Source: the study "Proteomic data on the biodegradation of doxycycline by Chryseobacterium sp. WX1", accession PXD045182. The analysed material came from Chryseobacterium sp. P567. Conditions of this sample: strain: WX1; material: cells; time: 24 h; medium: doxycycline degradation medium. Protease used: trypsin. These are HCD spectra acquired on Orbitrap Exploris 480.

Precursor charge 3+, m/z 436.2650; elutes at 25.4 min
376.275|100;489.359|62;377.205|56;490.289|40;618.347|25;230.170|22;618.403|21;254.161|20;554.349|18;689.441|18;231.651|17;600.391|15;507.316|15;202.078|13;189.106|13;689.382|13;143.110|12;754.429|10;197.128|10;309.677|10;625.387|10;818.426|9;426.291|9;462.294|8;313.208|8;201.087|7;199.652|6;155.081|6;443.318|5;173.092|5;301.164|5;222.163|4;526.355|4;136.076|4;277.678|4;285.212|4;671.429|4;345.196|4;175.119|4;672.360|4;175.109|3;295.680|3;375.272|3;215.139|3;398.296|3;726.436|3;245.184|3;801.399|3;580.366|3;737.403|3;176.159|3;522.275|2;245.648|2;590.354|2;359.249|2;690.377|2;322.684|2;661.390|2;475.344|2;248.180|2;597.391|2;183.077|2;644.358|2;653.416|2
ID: [TMT6plex]-M[Oxidation]IQAEIK[TMT6plex] - about even or [TMT6plex]-M[Oxidation]LQAEIK[TMT6plex] - about even
Annotated peaks for the leading candidate: 173.09: int(AE-CO), 183.08: int(AE-H2O), 201.09: int(AE), 230.17: cleaved tag, 245.18: y2++, 359.25: y1-NH3, 376.28: y1, 377.21: b1, 426.29: b2-CH4SO, 462.29: a2, 489.36: y2, 490.29: b2, 554.35: b3-CH4SO, 590.35: a3, 600.39: y3-H2O, 618.35: b3, 618.40: y3, 625.39: b4-CH4SO, 661.39: a4, 671.43: y4-H2O, 672.36: b4-NH3, 689.38: b4, 689.44: y4, 754.43: b5-CH4SO, 801.40: b5-NH3, 818.43: b5